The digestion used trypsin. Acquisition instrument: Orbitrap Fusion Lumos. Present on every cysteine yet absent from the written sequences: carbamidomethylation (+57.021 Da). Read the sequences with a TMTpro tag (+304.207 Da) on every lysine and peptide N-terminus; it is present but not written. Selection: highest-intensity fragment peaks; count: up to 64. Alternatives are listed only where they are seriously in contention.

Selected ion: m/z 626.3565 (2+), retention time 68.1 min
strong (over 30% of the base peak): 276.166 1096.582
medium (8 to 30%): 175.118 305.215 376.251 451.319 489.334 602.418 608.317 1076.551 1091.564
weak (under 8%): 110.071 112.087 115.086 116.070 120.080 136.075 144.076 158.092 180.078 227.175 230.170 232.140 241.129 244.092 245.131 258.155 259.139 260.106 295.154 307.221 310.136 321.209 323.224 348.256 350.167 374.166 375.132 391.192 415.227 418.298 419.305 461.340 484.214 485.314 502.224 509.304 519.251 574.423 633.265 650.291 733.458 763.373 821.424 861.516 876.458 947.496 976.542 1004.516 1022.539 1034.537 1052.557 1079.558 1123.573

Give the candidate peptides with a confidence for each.
ALLMQDTR
How sure: 99%

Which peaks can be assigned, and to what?
112.09 = imm. R-NH3; 158.09 = y1-NH3+; 175.12 = y1+; 227.18 = int(LL); 244.09 = int(QD); 245.13 = int(LM); 258.16 = y2-H2O+; 259.14 = y2-NH3+; 260.11 = int(MQ); 276.17 = y2+; 305.22 = intact tag; 348.26 = a1+; 374.17 = y3-NH3+; 375.13 = int(MQD); 376.25 = b1+; 391.19 = y3+; 461.34 = a2+; 489.33 = b2+; 502.22 = y4-NH3+; 519.25 = y4+; 574.42 = a3+; 602.42 = b3+; 633.27 = y5-NH3+; 650.29 = y5+; 733.46 = b4+; 763.37 = y6+; 861.52 = b5+; 876.46 = y7+; 976.54 = b6+